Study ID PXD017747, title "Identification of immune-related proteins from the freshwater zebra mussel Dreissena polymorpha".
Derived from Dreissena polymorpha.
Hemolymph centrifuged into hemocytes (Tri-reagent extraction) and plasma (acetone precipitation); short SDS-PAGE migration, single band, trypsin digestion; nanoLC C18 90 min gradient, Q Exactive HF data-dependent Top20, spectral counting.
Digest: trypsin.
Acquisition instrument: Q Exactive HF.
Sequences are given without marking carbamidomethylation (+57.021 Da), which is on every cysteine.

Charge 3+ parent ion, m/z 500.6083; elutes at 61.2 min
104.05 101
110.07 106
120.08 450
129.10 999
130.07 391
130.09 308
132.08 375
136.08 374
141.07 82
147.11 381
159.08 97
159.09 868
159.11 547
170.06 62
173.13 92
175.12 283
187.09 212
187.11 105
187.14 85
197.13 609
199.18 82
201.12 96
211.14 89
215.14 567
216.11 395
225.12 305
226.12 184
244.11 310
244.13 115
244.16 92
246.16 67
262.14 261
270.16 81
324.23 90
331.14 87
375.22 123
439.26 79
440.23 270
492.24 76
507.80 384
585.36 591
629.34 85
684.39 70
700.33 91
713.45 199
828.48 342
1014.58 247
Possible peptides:
  ELGWSVDKPLLDK - near certain, 99%
PTMs: none; Theoretical neutral mass: 1498.8031 Da; Matched intensity: 62%; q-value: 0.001; From protein: 26S proteasome regulatory subunit Rpn7 N-terminal domain-containing protein (DPMN_118315, A0A9D4GH60); Position in protein: 11-23; Taxon: Dreissena polymorpha
Peaks accounted for: 129.10 is y1-H2O; 159.09 is immonium W; 585.36 is y5; 215.14 is a2; 159.11 is int. SV-CO; 216.11 is int. GW-CO; 507.80 is y9^2; 147.11 is y1; 828.48 is y7; 244.11 is int. GW; 130.09 is y1-NH3; 225.12 is b2-H2O; 262.14 is y2; 1014.58 is y9; 713.45 is y6; 375.22 is y3; 244.13 is y2-H2O; 187.11 is int. SV; 324.23 is int. PLL; 211.14 is int. PL; 629.34 is y11^2; 439.26 is int. PLLD